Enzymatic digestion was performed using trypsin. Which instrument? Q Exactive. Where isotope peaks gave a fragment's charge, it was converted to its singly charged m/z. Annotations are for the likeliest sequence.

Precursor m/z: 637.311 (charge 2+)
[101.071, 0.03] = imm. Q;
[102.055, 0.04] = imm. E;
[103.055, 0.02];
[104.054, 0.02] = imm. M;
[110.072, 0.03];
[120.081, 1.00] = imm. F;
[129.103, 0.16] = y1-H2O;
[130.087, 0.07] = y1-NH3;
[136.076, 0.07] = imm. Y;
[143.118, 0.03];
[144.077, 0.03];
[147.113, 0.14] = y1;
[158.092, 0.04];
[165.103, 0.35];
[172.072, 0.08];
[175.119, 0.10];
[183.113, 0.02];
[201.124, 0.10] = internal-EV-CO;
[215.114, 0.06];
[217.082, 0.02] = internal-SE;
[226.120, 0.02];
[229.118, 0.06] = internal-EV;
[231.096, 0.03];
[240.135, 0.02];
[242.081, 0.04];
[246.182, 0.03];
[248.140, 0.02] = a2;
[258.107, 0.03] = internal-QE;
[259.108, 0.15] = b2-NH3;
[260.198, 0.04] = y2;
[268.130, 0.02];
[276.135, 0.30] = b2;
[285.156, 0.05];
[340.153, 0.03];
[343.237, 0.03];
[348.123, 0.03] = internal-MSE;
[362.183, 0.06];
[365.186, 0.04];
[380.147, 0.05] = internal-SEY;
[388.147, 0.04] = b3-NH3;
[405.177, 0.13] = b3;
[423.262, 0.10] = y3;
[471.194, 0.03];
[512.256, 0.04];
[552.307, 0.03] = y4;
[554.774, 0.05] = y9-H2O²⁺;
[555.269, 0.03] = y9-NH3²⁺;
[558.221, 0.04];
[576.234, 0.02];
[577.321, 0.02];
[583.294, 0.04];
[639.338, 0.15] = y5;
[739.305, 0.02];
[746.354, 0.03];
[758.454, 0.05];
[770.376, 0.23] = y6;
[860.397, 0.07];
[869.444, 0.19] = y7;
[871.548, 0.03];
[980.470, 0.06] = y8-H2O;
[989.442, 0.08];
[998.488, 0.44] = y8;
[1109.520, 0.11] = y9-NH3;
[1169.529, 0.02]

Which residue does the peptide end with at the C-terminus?
K, lysine.

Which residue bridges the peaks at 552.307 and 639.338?
The gap amounts to 87.031; the matching residue is serine (S) at residue mass 87.032.

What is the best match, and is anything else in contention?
{"FQEVMSEYLK": "high, 99%"}

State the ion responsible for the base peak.
The m/z 120.081 peak is imm. F, meaning the immonium ion of phenylalanine.

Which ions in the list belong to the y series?
y1, y2, y3, y4, y5, y6, y7 and y8.

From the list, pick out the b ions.
b2 and b3.